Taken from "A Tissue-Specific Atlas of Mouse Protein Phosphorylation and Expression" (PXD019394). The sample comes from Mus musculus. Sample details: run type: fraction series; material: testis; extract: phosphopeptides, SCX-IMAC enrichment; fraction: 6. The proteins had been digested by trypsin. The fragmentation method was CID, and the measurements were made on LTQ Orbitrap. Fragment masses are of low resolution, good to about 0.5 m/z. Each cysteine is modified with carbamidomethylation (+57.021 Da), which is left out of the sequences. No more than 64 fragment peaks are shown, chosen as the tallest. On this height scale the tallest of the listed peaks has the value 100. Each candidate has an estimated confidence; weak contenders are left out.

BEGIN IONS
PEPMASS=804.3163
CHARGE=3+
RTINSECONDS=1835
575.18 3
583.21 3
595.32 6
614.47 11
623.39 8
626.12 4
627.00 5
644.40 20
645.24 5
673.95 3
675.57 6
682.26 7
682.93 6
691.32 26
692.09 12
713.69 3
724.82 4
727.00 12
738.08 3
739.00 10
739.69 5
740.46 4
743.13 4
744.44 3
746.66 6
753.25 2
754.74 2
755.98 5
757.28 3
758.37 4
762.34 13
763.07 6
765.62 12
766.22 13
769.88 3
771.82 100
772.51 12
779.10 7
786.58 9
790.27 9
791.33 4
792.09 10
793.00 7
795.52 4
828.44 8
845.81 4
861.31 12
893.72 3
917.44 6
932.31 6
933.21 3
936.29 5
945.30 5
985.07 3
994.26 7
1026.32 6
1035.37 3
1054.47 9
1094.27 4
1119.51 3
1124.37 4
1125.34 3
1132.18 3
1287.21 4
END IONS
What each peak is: 623.39 y5, 790.27 y6, 861.31 y7, 932.31 y8, 644.40 y11^2, 792.09 y13^2, 757.28 b7, 627.00 b12-H3PO4^2, 691.32 b13-H3PO4^2, 727.00 b14-H3PO4^2, 762.34 b15-H3PO4^2, 845.81 b16-H3PO4^2, 1035.37 b19-H3PO4^2, 771.82 parent-H3PO4^3, 791.33 y6 M+1, 933.21 y8 M+1
Rank 1: SSPKEEVAS[Phospho]EPEEAAS[Phospho]PTT[Phospho]PK 50%; or SS[Phospho]PKEEVASEPEEAAS[Phospho]PTT[Phospho]PK 25%; or SSPKEEVAS[Phospho]EPEEAAS[Phospho]PT[Phospho]TPK 10%; or S[Phospho]SPKEEVASEPEEAAS[Phospho]PTT[Phospho]PK 5%
Positional isomers that this scan does not fully resolve.
From protein: Nucleolar protein 56 (Nop56, Q9D6Z1); Protein positions: 528-548; Organism: Mus musculus; Precursor neutral mass: 2409.927 Da